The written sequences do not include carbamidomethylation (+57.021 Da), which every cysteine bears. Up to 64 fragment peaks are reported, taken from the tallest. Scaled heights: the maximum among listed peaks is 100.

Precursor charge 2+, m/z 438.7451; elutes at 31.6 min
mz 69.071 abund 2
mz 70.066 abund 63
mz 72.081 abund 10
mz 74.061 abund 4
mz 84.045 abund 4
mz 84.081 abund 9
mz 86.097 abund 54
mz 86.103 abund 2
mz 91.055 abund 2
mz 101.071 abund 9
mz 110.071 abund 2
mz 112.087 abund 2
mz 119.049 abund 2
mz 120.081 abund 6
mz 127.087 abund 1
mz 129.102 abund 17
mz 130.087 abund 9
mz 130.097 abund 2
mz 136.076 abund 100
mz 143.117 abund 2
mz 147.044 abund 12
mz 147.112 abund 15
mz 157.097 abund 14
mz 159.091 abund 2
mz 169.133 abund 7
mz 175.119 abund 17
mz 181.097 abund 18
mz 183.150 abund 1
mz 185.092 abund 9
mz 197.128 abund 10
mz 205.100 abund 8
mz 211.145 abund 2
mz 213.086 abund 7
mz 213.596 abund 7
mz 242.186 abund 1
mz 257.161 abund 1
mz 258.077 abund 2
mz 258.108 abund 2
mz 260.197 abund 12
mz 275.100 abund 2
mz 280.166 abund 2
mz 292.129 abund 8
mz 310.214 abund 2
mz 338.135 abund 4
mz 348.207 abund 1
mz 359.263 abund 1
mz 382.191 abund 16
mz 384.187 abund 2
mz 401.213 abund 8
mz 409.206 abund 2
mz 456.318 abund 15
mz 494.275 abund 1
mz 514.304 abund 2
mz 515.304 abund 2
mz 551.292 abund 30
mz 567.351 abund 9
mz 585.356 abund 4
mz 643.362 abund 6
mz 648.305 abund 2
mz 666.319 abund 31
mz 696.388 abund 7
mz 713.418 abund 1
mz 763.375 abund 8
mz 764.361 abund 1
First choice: YQEPVIK
Reliability: 99%
Mods: none
Monoisotopic mass: 875.4753 Da
Precursor mass error: +0.4 ppm
Bonds covered: 6 of 6
Source protein: RRM domain-containing protein (DPMN_181670, A0A9D4DFQ5)
Protein positions: 108-114
Protein's organism: Dreissena polymorpha
Peaks accounted for:
70.066: P immonium
72.081: V immonium
84.045: E-H2O immonium
84.081: K-NH3 immonium
86.097: L/I immonium
101.071: Q immonium
129.102: y1-H2O
130.087: y1-NH3
136.076: Y immonium
147.112: y1
169.133: int(PV-CO)
197.128: int(PV)
242.186: y2-H2O
258.108: int(QE)
260.197: y2
275.100: b2-NH3
292.129: b2
310.214: int(PVI)
348.207: y6-H2O²⁺
359.263: y3
456.318: y4
567.351: y5-H2O
585.356: y5
696.388: y6-NH3
713.418: y6

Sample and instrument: Sample organism: Dreissena polymorpha. The study looks for immune proteins of the zebra mussel Dreissena polymorpha by exposing pooled hemolymph ex vivo for 4 h to the protozoan Cryptosporidium parvum or to RNA poly I:C (a virus mimic), against unexposed controls. Hemocytes and plasma were analysed separately by label-free shotgun proteomics, with five replicates per condition and compartment. The proteins underwent trypsin digestion. Note that the instrument was Q Exactive HF.